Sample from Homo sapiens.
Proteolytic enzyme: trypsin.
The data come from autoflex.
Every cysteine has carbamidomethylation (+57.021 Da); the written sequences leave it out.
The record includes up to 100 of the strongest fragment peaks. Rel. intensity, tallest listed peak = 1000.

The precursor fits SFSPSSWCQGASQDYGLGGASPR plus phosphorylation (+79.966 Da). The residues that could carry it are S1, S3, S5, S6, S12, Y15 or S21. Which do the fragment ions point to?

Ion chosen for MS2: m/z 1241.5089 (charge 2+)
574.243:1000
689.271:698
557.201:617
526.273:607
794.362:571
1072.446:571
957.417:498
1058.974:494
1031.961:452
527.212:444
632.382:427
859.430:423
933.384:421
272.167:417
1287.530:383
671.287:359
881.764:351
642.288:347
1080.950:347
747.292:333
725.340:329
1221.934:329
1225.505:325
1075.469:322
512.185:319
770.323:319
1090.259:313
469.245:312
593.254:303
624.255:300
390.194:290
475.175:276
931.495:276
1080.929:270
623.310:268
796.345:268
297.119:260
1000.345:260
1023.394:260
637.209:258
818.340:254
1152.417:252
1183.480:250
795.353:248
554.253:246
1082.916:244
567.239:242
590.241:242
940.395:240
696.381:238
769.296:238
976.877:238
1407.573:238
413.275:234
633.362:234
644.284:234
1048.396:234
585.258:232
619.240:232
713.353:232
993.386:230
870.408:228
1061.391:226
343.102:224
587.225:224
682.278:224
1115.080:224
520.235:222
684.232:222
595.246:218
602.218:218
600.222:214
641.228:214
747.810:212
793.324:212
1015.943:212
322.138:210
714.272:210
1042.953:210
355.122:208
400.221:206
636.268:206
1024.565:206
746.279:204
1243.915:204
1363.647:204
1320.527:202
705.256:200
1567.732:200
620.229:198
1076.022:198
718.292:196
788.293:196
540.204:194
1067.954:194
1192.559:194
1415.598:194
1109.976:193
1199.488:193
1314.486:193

When tested against y5 at 567.239, y6 at 624.255 and y8 at 794.362, the placement at S21 holds and the placement at Y15 does not. The evidence from y6 at 624.255, y8 at 794.362 and y9 at 957.417 fits S21 and not S12. A modification at S21 accounts for y8 at 794.362, y9 at 957.417 and y12 at 1287.530, whereas one at S6 does not. The modification is on S21: SFSPSSWCQGASQDYGLGGAS[Phospho]PR.

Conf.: firm
Annotated peaks: {"y2": 272.167, "b3": 322.138, "y5-H3PO4": 469.245, "internal WCQ": 475.175, "y6-H3PO4": 526.273, "y5": 567.239, "b6": 593.254, "y6": 624.255, "y12++": 644.284, "y13-NH3++": 671.287, "y8-H3PO4": 696.381, "y8": 794.362, "y9-H3PO4": 859.430, "y9-NH3": 940.395, "y9": 957.417, "y19-H2O++": 1023.394, "y20-H3PO4++": 1031.961, "y10": 1072.446, "y21-H3PO4++": 1075.469, "y20++": 1080.950, "y11-NH3": 1183.480, "y12": 1287.530, "y14": 1415.598}